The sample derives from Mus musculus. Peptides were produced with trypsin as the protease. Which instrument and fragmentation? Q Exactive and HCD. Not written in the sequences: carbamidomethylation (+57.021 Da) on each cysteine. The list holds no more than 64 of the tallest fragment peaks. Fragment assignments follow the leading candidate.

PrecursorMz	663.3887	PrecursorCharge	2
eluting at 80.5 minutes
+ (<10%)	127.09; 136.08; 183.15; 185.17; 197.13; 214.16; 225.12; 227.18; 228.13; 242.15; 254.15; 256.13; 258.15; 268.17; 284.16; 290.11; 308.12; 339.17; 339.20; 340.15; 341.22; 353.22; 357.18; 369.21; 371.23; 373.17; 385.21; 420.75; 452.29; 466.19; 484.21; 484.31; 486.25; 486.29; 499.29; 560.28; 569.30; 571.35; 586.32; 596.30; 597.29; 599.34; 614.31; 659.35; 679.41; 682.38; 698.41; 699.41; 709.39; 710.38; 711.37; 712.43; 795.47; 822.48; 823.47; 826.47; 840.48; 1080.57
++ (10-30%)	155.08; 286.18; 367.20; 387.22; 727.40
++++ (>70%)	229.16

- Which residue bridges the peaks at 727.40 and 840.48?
  They sit 113.08 apart, and that matches leucine or isoleucine (L/I) (residue mass 113.08).

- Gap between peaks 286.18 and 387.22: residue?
  Subtraction gives 101.04, which matches the residue mass of threonine (T) (101.05).

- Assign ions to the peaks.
  229.16: y2 +PL | 286.18: y3 +G | 387.22: y4 +T | 486.29: y5 +V | 242.15: b2 +QL | 357.18: b3 +D | 614.31: b6 +SGL | 727.40: b7 +L | 840.48: b8 +L | 268.17: y3-H2O | 369.21: y4-H2O | 225.12: b2-NH3 | 339.17: b3-H2O | 340.15: b3-NH3 | 484.21: b5-NH3 | 596.30: b6-H2O | 597.29: b6-NH3 | 709.39: b7-H2O | 822.48: b8-H2O | 214.16: a2 | 586.32: a6 | 699.41: a7 | 127.09: internal GP-CO | 155.08: internal GP | 227.18: internal LL | 256.13: internal TGP | 258.15: internal SGL | 371.23: internal SGLL | 373.17: internal LDSG

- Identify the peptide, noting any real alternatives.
  QLDSGLLLVTGPL (confidence 99%)